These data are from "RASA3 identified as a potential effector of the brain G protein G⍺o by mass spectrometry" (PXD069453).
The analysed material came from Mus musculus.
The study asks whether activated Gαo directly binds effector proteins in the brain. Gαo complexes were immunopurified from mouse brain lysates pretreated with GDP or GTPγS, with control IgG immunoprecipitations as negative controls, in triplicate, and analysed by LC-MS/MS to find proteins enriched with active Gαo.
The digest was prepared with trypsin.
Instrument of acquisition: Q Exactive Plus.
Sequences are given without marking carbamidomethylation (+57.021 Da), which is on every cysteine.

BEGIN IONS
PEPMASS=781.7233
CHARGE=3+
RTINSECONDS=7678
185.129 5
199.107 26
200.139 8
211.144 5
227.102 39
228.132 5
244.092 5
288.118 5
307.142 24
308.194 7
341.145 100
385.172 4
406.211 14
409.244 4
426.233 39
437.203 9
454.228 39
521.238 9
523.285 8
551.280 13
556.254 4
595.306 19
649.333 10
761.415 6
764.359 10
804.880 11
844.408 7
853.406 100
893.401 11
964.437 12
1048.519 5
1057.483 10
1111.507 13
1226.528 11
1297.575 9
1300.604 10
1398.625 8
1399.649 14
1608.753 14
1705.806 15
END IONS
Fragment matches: 185.129 is b2, 199.107 is int. PE-CO, 200.139 is int. NL-CO, 211.144 is int. IP, 227.102 is int. PE, 228.132 is int. NL, 244.092 is int. EN, 288.118 is int. TAD, 307.142 is y2, 308.194 is int. LPP, 341.145 is int. PEN, 406.211 is y3, 409.244 is int. PPLT, 454.228 is int. IPEN, 521.238 is y4, 551.280 is int. PENLP, 556.254 is y9²⁺, 595.306 is int. PPLTAD, 649.333 is y5, 764.359 is y6, 804.880 is y14²⁺, 844.408 is y15-H2O²⁺, 853.406 is y15²⁺, 893.401 is y7, 964.437 is y8, 1111.507 is y9, 1226.528 is y10, 1297.575 is y11, 1398.625 is y12, 1608.753 is y14, 1705.806 is y15
Rank 1: AIPENLPPLTADFAEDKDVCK [99%]
Elemental formula: C103H163N25O35S
Mass error: +0.7 ppm
Cleavages seen: 14 of 20
Protein match: Albumin (ALB, P02769)
Protein's organism: Bos taurus
Measured neutral mass: 2342.148 Da